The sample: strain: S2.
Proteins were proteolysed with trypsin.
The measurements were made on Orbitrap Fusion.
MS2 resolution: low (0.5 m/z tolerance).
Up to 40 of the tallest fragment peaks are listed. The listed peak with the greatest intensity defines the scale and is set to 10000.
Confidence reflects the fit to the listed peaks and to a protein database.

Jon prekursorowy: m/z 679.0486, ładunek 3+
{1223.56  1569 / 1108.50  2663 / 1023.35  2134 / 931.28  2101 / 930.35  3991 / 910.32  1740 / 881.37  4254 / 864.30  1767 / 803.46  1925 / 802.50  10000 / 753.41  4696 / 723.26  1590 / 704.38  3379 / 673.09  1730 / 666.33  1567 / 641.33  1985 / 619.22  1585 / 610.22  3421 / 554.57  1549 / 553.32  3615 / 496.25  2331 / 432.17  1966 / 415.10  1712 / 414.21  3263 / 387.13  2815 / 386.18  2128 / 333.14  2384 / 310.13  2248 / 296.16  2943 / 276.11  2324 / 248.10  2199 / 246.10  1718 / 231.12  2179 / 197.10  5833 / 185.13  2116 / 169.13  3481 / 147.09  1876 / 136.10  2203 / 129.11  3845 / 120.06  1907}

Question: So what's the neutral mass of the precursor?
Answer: Using (m/z − 1.00728) × 3, the mass is 2034.124 Da.

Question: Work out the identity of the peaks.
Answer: 802.50 [y(16)++] | 753.41 [y(7)] | 881.37 [y(8)] | 129.11 [y(1)-H2O] | 553.32 [y(5)] | 610.22 [b(6)-H2O] | 704.38 [y(14)++] | 414.21 [b(4)-H2O] | 1108.50 [y(11)] | 333.14 [b(3)] | 496.25 [y(4)] | 276.11 [b(2)] | 248.10 [a(2)] | 432.17 [b(4)] | 120.06 [F immonium] | 147.09 [y(1)] | 673.09 [parent-H2O+++] | 246.10 [y(2)] | 1223.56 [y(12)] | 666.33 [y(6)]

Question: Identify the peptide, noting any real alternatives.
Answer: QFGVPVIADGGIQSIGHIVK
Conf.: secure

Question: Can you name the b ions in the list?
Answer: b2, b3 and b4.

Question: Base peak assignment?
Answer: Identity of m/z 802.50: y(16)++ - the last 16 residues (PVIADGGIQSIGHIVK), charge 2+.

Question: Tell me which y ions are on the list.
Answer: y1, y2, y4, y5, y6, y7, y8, y11, y12, y14 and y16.